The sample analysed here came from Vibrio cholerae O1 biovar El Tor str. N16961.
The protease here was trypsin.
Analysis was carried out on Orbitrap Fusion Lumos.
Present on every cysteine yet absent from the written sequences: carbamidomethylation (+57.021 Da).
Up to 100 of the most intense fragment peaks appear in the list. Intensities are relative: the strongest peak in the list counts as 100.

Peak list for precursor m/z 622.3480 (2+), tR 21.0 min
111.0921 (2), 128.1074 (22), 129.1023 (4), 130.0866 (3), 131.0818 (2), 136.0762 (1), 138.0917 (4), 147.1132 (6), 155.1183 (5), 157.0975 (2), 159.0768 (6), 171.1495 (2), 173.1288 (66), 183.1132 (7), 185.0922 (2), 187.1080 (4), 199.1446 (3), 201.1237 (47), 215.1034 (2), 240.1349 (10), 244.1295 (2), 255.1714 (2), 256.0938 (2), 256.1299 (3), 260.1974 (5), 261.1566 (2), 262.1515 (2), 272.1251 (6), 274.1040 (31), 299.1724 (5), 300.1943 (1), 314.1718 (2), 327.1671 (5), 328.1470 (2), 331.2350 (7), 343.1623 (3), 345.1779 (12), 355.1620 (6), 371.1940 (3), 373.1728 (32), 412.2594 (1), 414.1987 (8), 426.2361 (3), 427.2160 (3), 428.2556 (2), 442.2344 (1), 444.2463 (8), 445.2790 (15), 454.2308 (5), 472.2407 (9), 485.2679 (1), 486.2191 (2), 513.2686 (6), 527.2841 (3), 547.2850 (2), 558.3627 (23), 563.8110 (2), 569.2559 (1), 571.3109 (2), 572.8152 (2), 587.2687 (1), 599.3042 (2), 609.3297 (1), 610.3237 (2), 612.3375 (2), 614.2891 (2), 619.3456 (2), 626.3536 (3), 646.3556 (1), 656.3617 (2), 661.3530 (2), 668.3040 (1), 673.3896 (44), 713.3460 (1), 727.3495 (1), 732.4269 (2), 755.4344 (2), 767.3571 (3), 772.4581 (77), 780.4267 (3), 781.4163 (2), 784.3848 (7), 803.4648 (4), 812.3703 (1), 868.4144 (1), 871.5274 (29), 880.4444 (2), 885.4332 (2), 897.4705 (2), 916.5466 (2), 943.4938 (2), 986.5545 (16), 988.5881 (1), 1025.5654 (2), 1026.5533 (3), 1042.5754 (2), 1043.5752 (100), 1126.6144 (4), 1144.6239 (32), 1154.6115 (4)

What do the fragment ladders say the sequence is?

Precursor m/z = 622.3480, charge = 2+, neutral mass = 1242.681 Da.

Beginning at water plus a proton (19.018), read the y ions from the C-terminus:
y1 147.1132: +128.0954 = K
y2 260.1974: +113.0842 = L/I
y3 331.2350: +71.0376 = A
y4 445.2790: +114.0440 = N
y5 558.3627: +113.0837 = L/I
y6 673.3896: +115.0269 = D
y7 772.4581: +99.0685 = V
y8 871.5274: +99.0693 = V
y9 986.5545: +115.0271 = D
y10 1043.5752: +57.0207 = G
y11 1144.6239: +101.0487 = T
Final y -> MH+: 99.06 = V

b ladder as read from the N-terminus, with a proton (1.007) as the base:
b2 201.1237: +200.1164 = a gap (could be L/I + S, or T + V, in either order)
b4 373.1728: +172.0491 = a gap (could be D + G, in either order)
b5 472.2407: +99.0679 = V
b6 571.3109: +99.0702 = V

Calculated mass 1242.682 Da; matched peptide VTGDVVDLNALK. The ladders do not distinguish L from I.

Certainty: very strong
Ion assignments:
129.1023,y1-H2O
130.0866,y1-NH3
131.0818,TG-CO internal
147.1132,y1
159.0768,TG internal
171.1495,VV-CO internal
173.1288,a2
183.1132,b2-H2O
187.1080,DV-CO internal
199.1446,VV internal
201.1237,b2
215.1034,DV internal
240.1349,b3-H2O
256.0938,TGD-H2O internal
260.1974,y2
272.1251,GDV internal
274.1040,TGD internal
299.1724,LNA internal
314.1718,DVV internal
331.2350,y3
343.1623,DLN internal
345.1779,a4
355.1620,b4-H2O
371.1940,GDVV internal
373.1728,b4
412.2594,LNAL internal
414.1987,DLNA internal
428.2556,y4-NH3
442.2344,VDLN internal
444.2463,a5
445.2790,y4
454.2308,b5-H2O
472.2407,b5
485.2679,y9-NH3++
558.3627,y5
563.8110,y11-H2O++
571.3109,b6
572.8152,y11++
656.3617,y6-NH3
673.3896,y6
755.4344,y7-NH3
772.4581,y7
781.4163,b8-H2O
871.5274,y8
986.5545,y9
1025.5654,y10-H2O
1026.5533,y10-NH3
1043.5752,y10
1126.6144,y11-H2O
1144.6239,y11